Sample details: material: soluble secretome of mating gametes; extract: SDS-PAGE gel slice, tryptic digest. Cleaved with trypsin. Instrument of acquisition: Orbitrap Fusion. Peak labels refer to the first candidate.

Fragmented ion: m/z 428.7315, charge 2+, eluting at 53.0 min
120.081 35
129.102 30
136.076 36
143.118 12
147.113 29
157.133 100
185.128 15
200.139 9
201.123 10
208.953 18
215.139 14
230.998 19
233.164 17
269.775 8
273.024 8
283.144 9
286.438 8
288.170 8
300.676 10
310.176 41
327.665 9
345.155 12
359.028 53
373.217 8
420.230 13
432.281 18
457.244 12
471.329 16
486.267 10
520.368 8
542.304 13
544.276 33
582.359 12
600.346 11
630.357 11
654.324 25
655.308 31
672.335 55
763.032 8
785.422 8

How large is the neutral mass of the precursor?
855.448 Da, found by subtracting 1.00728 from the m/z and multiplying the difference by 2.

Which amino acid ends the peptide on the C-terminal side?
That is lysine (K).

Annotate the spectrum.
147.113 y1 +K; 310.176 y2 +Y; 457.244 y3 +F; 544.276 y4 +S; 672.335 y5 +Q; 785.422 y6 +L; 185.128 b2 +AL; 129.102 y1-H2O; 654.324 y5-H2O; 655.308 y5-NH3; 327.665 y5-H2O 2+; 157.133 a2; 120.081 imm(F); 136.076 imm(Y)

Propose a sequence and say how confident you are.
ALQSFYK
Assignment confidence: 99%

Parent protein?
Carboxypeptidase (CHLRE_02g116500v5, A0A2K3E3E4), residues 180 to 186.